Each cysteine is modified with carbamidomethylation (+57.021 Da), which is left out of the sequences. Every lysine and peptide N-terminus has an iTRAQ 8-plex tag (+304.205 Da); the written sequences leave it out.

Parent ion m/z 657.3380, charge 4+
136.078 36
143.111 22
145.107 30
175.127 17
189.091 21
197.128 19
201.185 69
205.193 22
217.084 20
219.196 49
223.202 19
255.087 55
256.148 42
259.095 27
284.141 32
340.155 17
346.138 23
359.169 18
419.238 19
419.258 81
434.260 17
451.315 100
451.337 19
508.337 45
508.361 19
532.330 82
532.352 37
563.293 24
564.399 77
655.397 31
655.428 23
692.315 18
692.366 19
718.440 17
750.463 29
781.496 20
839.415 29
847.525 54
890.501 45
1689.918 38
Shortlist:
1) NLPFNITSEEMYDIFGK (fairly high, 90%)
Mods: only the fixed ones | Elemental formula: C106[13C]14H184N26[15N]2O35S | Error: -14.5 ppm | Matched intensity: 32% | Bonds covered: 6 of 16 | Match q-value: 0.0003 | Protein: RRM domain-containing protein (Ahy_A07g031494, A0A445C443) | Residues: 25-41 | Neutral mass: 2625.323 Da | Residues whose order the peaks leave open: P3-N5, I6-I14
Fragment annotation:
* 136.078 = Y immonium
* 359.169 = internal PFN
* 419.258 = b1
* 451.315 = y1
* 508.337 = y2
* 532.330 = b2
* 655.397 = y3
* 890.501 = b5

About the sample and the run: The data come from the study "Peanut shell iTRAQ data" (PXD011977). Derived from Arachis hypogaea. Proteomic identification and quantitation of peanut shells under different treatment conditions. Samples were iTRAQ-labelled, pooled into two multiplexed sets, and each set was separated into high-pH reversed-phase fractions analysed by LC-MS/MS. Proteins were subjected to digestion with trypsin. Instrument for these spectra: TripleTOF 5600.